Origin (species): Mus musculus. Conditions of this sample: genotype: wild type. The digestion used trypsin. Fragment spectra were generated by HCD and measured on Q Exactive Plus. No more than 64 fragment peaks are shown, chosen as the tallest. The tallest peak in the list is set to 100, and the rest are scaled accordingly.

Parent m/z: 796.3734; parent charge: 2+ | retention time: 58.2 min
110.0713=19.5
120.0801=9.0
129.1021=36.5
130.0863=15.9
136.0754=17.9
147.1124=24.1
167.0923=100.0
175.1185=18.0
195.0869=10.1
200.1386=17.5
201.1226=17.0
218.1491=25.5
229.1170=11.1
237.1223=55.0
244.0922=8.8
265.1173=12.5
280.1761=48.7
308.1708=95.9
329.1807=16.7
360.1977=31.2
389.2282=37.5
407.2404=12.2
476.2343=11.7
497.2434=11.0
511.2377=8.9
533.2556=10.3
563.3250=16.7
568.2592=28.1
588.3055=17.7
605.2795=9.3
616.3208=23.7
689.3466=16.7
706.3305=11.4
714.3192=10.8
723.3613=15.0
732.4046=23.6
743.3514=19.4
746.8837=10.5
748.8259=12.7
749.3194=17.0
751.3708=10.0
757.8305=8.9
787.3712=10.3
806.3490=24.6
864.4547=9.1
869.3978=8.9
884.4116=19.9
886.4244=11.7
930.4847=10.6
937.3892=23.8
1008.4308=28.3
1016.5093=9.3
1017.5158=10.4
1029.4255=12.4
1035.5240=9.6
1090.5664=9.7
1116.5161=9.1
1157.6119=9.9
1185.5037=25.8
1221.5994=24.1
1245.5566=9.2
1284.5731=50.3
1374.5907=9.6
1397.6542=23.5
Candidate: H[+57.0215]LVGVC[+57.0215]YTEEEAK
ID confidence: 0.65
Other contenders: [+57.0215]-HLVGVC[+57.0215]YTEEEAK [0.25]
The doubt is over which residue is modified.
Protein's organism: Mus musculus
Fragment assignments (first sequence): a1 167.0923 | b2 308.1708 | YT-CO internal 237.1223 | y11 1284.5731 | a2 280.1761 | b3-H2O 389.2282 | y1-H2O 129.1021 | y10 1185.5037 | y2 218.1491 | y1 147.1124 | y12 1397.6542 | immonium H 110.0713 | immonium Y 136.0754 | y2-H2O 200.1386 | y2-NH3 201.1226 | y3-H2O 329.1807 | b5 563.3250 | y1-NH3 130.0863 | b6 723.3613 | YT internal 265.1173 | y8 1029.4255 | b3 407.2404 | y4 476.2343 | b7 886.4244 | y6 706.3305 | b12-H2O++ 714.3192 | p-H2O++ 787.3712 | b11 1374.5907 | y5 605.2795 | b10 1245.5566 | b9 1116.5161 | y7 869.3978